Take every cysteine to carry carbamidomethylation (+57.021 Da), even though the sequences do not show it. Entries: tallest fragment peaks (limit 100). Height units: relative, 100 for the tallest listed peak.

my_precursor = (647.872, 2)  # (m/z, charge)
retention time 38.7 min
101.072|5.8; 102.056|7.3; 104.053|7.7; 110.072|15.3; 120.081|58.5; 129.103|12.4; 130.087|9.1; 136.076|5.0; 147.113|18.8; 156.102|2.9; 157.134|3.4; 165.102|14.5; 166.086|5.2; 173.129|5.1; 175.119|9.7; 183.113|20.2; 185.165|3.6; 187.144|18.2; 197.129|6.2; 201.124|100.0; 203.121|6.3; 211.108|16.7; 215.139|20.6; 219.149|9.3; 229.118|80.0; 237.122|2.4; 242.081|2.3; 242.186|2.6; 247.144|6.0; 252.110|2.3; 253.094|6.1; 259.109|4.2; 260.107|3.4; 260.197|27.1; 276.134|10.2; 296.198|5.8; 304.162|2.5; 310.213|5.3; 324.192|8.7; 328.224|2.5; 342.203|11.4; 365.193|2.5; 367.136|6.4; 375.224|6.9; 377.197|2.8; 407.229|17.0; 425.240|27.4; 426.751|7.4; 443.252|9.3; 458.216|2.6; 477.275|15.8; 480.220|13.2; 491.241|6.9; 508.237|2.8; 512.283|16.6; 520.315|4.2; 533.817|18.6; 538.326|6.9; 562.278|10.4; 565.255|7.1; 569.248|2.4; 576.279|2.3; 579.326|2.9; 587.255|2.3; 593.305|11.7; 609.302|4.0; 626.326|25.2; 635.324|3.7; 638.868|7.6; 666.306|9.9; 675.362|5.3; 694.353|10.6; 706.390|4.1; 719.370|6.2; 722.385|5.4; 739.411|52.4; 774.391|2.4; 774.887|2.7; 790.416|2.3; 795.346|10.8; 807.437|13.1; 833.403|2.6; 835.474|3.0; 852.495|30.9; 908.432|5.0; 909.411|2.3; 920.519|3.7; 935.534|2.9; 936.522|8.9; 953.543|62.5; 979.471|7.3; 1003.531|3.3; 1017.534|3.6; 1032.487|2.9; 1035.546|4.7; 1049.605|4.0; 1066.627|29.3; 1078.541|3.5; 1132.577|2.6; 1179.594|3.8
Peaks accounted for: 147.113 y1 +K, 260.197 y2 +L, 375.224 y3 +D, 512.283 y4 +H, 626.326 y5 +N, 739.411 y6 +L, 852.495 y7 +I, 426.751 y7 2+, 953.543 y8 +T, 477.275 y8 2+, 1066.627 y9 +I, 533.817 y9 2+, 229.118 b2 +EV, 342.203 b3 +I, 443.252 b4 +T, 920.519 b8, 1035.546 b9 +D, 129.103 y1-H2O, 130.087 y1-NH3, 242.186 y2-H2O, 609.302 y5-NH3, 722.385 y6-NH3, 835.474 y7-NH3, 935.534 y8-H2O, 936.522 y8-NH3, 1049.605 y9-NH3, 211.108 b2-H2O, 324.192 b3-H2O, 425.240 b4-H2O, 538.326 b5-H2O, 1017.534 b9-H2O, 102.056 a1, 201.124 a2, 638.868 parent-H2O 2+, 187.144 internal-IT-CO, 197.129 internal-IT-H2O, 215.139 internal-IT, 252.110 internal-NH, 253.094 internal-HD, 310.213 internal-ITI-H2O, 328.224 internal-ITI, 365.193 internal-LNH, 367.136 internal-NHD, 480.220 internal-LNHD, 110.072 Imm-H
Best candidate: EVITILNHDLK
Confidence in the match: secure
Other candidates: -
PTMs: none
Molecular formula: C58H99N15O18
Matched intensity: 67%
Backbone bonds with an ion: 9 of 10
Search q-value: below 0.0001
Protein: 4-hydroxythreonine-4-phosphate dehydrogenase (pdxA, A0A6L9JJT4)
Location: 192-202
Protein's organism: Photorhabdus laumondii
Likely co-fragmented peptide: FQYGQHTVAIETGMMAR, 3+, precursor 647.31. Ions: 175.119 y1, 276.134 b2, 377.197 y3, 508.237 y4, 565.255 y5, 666.306 y6, 795.346 y7, 908.432 y8, 979.471 y9, 1032.487 b9, 1078.541 y10, 1179.594 y11

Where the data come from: Organism of origin: Photorhabdus laumondii. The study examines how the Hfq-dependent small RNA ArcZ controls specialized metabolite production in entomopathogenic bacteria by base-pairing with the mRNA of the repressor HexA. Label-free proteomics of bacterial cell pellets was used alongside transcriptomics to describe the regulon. For digestion, trypsin was used. Acquisition instrument: Q Exactive.